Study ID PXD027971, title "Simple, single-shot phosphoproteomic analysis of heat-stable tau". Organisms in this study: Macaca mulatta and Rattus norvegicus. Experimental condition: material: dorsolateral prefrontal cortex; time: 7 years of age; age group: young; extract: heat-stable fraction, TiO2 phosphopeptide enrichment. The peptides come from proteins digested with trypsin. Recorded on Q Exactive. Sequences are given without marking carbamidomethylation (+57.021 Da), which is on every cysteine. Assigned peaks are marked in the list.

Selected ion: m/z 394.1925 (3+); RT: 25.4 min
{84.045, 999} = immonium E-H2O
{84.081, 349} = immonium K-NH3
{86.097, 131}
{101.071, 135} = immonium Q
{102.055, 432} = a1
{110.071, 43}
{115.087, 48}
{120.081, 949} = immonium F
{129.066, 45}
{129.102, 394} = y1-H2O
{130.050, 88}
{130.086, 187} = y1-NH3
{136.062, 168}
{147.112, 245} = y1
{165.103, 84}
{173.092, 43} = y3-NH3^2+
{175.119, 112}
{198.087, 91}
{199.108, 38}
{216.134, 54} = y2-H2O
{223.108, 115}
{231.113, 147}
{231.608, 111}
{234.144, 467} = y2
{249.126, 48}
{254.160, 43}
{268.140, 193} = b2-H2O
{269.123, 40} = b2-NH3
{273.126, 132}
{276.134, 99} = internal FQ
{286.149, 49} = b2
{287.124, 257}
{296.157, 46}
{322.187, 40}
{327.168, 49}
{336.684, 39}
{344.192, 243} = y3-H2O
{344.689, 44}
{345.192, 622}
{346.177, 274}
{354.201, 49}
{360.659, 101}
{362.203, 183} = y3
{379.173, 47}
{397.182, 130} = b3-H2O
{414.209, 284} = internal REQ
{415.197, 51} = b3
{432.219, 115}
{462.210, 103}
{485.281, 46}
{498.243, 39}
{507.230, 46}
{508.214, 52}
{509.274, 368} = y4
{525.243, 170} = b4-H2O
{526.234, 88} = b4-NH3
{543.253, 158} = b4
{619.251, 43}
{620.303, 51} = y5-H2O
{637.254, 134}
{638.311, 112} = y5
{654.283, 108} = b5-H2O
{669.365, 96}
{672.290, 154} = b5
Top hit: EREQEFQSK
How sure: almost certain, 99%
Molecular formula: C49H77N15O19 | Calculated monoisotopic mass: 1179.5520 Da | Precursor error: +3.1 ppm | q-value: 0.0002 | Neutral mass: 1179.556 Da | Order not fixed by the main ion series: E1-R2